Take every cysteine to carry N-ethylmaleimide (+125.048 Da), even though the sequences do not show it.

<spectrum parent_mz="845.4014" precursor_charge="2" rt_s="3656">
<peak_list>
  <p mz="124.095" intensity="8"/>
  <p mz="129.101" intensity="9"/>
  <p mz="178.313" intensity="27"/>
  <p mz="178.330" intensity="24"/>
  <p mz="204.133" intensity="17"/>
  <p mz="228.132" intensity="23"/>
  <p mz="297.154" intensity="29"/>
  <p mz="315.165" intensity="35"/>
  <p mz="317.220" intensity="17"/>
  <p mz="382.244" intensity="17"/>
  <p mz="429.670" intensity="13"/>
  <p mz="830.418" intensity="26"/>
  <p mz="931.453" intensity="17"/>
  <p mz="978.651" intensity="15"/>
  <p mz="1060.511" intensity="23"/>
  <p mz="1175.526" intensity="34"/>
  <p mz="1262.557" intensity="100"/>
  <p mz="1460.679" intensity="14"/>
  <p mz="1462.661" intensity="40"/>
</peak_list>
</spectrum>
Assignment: INSLSDETGCEVLGK
Conf.: 0.99
Modified residues: only the fixed ones
Calculated monoisotopic mass: 1688.7927 Da
Error: -2.6 ppm
Matched intensity: 76%
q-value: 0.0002
Measured neutral mass: 1688.788 Da
Order not shown by the fragments: I1-N2, G9-V12, G14-K15
Assignments:
129.101: y1-H2O
204.133: y2
228.132: b2
297.154: b3-H2O
315.165: b3
317.220: y3
830.418: y7
931.453: y8
1060.511: y9
1175.526: y10
1262.557: y11
1462.661: y13

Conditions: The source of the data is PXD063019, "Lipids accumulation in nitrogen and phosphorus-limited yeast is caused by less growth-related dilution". The study's record names Yarrowia lipolytica and Rhodotorula toruloides. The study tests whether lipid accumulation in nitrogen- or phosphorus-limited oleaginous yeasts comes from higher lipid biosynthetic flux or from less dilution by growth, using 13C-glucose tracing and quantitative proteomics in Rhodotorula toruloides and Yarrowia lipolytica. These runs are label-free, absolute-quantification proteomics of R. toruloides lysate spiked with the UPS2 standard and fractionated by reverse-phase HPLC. Protease: trypsin. Note that fragmentation was by HCD.